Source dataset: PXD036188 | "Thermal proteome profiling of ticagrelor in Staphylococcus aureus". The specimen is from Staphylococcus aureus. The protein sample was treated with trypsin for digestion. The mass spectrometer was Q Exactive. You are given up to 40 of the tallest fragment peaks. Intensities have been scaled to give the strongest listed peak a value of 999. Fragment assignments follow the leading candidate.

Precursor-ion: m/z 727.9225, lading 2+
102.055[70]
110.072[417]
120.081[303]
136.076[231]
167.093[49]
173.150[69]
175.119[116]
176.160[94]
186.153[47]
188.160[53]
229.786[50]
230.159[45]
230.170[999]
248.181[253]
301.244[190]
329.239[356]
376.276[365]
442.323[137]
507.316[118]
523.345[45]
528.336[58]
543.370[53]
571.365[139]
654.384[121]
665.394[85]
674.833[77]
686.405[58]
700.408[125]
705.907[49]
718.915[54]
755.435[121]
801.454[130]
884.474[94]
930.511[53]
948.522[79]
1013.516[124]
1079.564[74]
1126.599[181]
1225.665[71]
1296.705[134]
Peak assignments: y1 (376.276); y2 (507.316); y3 (654.384); y4 (755.435); y5 (884.474); y6 (1013.516); y7 (1126.599); b1 (329.239); b2 (442.323); b3 (571.365); b4 (700.408); b5 (801.454); b6 (948.522); b7 (1079.564); b6-18 (930.511); a1 (301.244); a3 (543.370); precursor-18^2 (718.915); E immonium (102.055); F immonium (120.081); intact tag (230.170)
Suggested sequence: [TMT6plex]-VLEETFMK[TMT6plex] (near certain, 99%)
Monoisotopic mass: 1453.8256 Da
Mass error: +3.3 ppm
Organism: Staphylococcus aureus
Observed mass: 1453.830 Da